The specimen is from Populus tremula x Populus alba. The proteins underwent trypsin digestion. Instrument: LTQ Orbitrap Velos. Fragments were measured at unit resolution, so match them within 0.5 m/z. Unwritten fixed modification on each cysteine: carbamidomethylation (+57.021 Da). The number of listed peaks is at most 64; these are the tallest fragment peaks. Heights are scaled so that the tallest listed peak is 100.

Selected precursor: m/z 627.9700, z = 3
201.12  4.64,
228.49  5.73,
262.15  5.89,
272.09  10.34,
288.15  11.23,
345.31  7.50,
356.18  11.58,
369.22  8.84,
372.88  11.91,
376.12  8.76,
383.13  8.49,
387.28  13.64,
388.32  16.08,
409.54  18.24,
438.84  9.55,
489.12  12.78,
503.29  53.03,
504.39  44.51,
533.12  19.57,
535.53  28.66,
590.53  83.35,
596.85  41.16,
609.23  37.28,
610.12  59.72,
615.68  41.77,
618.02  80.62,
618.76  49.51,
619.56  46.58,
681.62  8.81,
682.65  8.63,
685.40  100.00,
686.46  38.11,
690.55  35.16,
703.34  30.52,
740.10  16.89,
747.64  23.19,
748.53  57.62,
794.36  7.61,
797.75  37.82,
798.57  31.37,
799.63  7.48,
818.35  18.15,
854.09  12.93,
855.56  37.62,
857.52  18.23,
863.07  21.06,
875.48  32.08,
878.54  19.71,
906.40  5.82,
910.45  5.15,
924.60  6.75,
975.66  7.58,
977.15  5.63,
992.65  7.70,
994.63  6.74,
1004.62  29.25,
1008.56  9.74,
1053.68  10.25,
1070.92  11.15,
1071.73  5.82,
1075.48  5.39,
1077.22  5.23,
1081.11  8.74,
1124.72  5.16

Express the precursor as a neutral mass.
1880.888 Da, i.e. (m/z − 1.00728) × 3.

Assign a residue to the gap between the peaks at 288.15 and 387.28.
Delta = 99.13; match: valine (V) (residue mass 99.07).

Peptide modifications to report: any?
No reportable modification.

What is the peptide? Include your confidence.
1. TGEVIAHVAEGDAEDVNR (99%)

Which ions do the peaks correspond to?
685.40 y6-H2O, 590.53 b12++, 748.53 y14++, 503.29 y4, 686.46 y6-H2O 13C, 797.75 b16++ or y15++, 690.55 b14++, 875.48 y8, 703.34 y6, 1004.62 y9, 878.54 b9, 533.12 b11++, 857.52 y8-H2O, 818.35 y7, 388.32 y3, 387.28 b4, 288.15 b3, 369.22 b4-H2O, 681.62 b14-H2O++, 1075.48 y10

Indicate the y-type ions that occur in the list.
y3, y4, y6, y7, y8, y9, y10 and y14.

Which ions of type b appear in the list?
b3, b4, b9, b11, b12 and b14.